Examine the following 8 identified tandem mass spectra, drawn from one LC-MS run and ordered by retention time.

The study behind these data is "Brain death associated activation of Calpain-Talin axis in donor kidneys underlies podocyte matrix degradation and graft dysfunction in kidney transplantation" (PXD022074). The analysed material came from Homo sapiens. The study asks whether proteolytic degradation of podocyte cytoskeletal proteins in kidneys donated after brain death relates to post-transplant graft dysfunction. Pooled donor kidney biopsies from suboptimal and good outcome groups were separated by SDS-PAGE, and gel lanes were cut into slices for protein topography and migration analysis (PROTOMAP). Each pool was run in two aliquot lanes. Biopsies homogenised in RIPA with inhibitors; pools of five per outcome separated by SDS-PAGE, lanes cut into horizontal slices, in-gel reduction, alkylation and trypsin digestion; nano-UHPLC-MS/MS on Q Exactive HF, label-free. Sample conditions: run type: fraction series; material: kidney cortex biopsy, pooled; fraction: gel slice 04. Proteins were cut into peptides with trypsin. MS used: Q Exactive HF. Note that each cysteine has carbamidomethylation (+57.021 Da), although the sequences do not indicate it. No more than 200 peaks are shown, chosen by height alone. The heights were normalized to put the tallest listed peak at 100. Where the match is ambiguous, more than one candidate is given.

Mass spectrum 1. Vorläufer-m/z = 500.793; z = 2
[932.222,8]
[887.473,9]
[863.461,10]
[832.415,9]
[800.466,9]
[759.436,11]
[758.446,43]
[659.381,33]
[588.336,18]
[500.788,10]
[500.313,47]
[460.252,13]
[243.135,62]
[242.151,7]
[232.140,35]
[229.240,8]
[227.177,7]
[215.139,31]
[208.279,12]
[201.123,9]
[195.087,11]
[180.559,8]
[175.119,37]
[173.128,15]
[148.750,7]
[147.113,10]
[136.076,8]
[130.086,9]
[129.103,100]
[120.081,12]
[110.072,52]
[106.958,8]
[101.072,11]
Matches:
- IEVAKLDGR	confident
Molecular formula: C43H77N13O14
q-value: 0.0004
Peaks accounted for:
243.135 b(2)
758.446 y(7)
175.119 y(1)
232.140 y(2)
659.381 y(6)
215.139 a(2)
588.336 y(5)
460.252 y(4)

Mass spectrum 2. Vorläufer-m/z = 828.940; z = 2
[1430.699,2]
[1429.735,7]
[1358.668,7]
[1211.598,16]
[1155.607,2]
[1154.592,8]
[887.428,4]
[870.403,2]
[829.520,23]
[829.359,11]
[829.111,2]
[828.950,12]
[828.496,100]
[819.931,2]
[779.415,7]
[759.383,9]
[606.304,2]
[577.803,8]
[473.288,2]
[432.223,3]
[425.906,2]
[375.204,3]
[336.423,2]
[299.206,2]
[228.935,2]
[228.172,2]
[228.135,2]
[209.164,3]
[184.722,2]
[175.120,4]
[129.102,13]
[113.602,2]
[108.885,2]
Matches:
- VKAFGPGLQGGSAGSPAR	probable
Molecular formula: C72H117N23O22
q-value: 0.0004
Peaks accounted for:
1211.598 y(14)
828.950 parent^2+
759.383 y(9)
577.803 y(13)^2+
1154.592 y(13)
1429.735 y(16)
779.415 y(17)^2+
1358.668 y(15)
175.120 y(1)
887.428 y(10)
228.172 b(2)
606.304 y(14)^2+
299.206 b(3)
870.403 y(10)-NH3
819.931 parent-H2O^2+

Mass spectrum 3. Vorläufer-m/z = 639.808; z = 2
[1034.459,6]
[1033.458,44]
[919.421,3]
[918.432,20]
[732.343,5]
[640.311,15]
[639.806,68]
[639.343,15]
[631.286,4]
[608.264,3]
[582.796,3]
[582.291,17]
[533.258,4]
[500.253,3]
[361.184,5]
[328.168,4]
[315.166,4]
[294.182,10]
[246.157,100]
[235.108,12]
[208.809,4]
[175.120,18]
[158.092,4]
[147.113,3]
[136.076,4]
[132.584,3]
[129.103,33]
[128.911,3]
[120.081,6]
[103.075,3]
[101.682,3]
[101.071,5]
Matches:
- DFQRELEDAR	confident
Molecular formula: C53H83N17O20
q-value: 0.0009
Peaks accounted for:
246.157 y(2)
639.806 parent^2+
1033.458 b(8)
918.432 b(7)
175.120 y(1)
582.291 y(9)^2+
640.311 parent^2+ iso1
235.108 a(2)
120.081 F immonium
1034.459 b(8) iso1
101.071 Q immonium
732.343 y(6)
361.184 y(3)
158.092 y(1)-NH3
631.286 parent-NH3^2+
582.796 y(9)^2+ iso1
500.253 y(8)-NH3^2+

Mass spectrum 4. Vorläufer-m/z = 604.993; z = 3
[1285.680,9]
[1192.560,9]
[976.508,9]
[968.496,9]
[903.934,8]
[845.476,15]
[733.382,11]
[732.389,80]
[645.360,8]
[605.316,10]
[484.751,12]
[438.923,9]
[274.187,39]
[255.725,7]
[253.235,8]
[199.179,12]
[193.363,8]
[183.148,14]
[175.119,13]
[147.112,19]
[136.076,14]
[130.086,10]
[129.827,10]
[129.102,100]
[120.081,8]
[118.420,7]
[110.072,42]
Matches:
- LKNKHESMISELEVR	probable
Molecular formula: C77H133N23O25S
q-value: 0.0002
Peaks accounted for:
732.389 y(6)
110.072 H immonium
274.187 y(2)
845.476 y(7)
175.119 y(1)
484.751 b(8)^2+
976.508 y(8)
968.496 b(8)
645.360 y(5)

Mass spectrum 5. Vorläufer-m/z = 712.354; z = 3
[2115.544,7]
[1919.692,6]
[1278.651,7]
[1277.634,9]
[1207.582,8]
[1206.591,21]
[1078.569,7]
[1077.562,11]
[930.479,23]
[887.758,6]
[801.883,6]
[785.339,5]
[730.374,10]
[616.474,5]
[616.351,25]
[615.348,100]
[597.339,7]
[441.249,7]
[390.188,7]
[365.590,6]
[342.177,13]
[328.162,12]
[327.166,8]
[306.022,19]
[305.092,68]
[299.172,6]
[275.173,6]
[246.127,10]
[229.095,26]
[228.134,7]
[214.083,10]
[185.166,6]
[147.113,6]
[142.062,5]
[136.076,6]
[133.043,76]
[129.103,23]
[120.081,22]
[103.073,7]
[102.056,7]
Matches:
- SGCIVNNLAEFTVDPKDAGK	probable
Molecular formula: C91H147N25O32S
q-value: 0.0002
Peaks accounted for:
615.348 y(6)
133.043 C(cam) immonium
305.092 b(3)
229.095 internal-NN
616.351 y(6) iso1
129.103 y(1)-H2O
930.479 y(9)
120.081 F immonium
1206.591 y(11)
342.177 internal-NNL
328.162 internal-VNN
1077.562 y(10)
730.374 y(7)
1277.634 y(12)
1078.569 y(10) iso1
597.339 y(6)-H2O
102.056 E immonium
441.249 internal-IVNN
228.134 internal-NL
299.172 y(6)-H2O^2+
147.113 y(1)
275.173 y(3)

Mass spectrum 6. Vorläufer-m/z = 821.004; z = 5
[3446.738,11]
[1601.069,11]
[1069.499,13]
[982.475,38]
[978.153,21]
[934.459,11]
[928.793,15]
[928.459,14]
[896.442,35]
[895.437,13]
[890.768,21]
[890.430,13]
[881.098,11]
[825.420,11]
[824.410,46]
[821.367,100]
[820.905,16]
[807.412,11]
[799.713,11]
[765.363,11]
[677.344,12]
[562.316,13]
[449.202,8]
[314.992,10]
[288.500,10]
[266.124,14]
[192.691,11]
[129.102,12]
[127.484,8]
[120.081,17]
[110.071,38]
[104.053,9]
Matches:
- HQLLEADISAHEDRLKDLNSQADSLMTSSAFDTSQVK	probable
Molecular formula: C172H278N50O64S
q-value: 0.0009
Peaks accounted for:
824.410 y(7)
110.071 H immonium
982.475 y(9)
896.442 b(24)^3+
120.081 F immonium
266.124 b(2)
562.316 y(5)
895.437 y(8)
1069.499 y(10)
677.344 y(6)
129.102 y(1)-H2O
825.420 y(7) iso1
104.053 M immonium

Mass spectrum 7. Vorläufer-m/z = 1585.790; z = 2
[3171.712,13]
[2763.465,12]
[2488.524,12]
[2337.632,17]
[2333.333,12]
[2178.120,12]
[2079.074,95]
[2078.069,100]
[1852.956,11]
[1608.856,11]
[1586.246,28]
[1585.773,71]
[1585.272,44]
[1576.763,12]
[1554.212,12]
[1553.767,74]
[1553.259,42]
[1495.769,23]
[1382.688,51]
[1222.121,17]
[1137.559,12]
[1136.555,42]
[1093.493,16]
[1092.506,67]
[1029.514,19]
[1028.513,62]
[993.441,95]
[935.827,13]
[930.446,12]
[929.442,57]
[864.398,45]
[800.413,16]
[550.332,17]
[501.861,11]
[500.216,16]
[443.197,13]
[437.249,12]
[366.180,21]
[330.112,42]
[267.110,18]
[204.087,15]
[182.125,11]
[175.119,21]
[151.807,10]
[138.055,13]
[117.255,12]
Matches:
- QAMLGQVHEVPEGWLIFVAEQEELYVR	probable
Molecular formula: C145H220N36O42S
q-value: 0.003
Peaks accounted for:
2078.069 y(17)
2079.074 y(17) iso1
1382.688 y(11)
1136.555 y(9)
1495.769 y(12)
175.119 y(1)
550.332 y(4)
1222.121 y(20)^2+
1137.559 y(9) iso1
437.249 y(3)
1608.856 y(13)

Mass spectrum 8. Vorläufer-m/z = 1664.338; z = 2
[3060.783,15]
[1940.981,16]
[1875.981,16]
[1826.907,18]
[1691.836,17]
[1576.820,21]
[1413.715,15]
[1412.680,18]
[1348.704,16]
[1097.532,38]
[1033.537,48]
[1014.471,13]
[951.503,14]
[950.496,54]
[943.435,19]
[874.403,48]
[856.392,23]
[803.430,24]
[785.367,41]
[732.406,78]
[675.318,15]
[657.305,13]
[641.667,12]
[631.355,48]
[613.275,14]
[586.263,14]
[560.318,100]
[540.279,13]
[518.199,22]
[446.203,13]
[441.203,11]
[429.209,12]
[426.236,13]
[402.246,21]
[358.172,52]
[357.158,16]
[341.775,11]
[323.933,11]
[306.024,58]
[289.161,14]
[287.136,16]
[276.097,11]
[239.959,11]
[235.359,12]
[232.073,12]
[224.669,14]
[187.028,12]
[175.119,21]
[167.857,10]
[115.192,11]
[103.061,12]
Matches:
- GTQACITAASAVSGIIADLDTTIM[+15.9949]FATAGTLNR	probable
Molecular formula: C140H235N39O50S2
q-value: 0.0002
Peaks accounted for:
560.318 y(5)
732.406 y(7)
950.496 y(9)
358.172 b(4)
874.403 b(9)
631.355 y(6)
1033.537 y(10)-CH4SO
785.367 b(8)-H2O
1097.532 y(10)
803.430 y(8)
856.392 b(9)-H2O
518.199 b(5)
1576.820 y(15)-CH4SO
175.119 y(1)
402.246 y(3)
943.435 b(10)-H2O
1826.907 y(17)
1875.981 y(18)-CH4SO
287.136 b(3)
613.275 b(6)-H2O
951.503 y(9) iso1
289.161 y(2)
446.203 internal-ACIT
1014.471 b(11)-H2O
232.073 internal-AC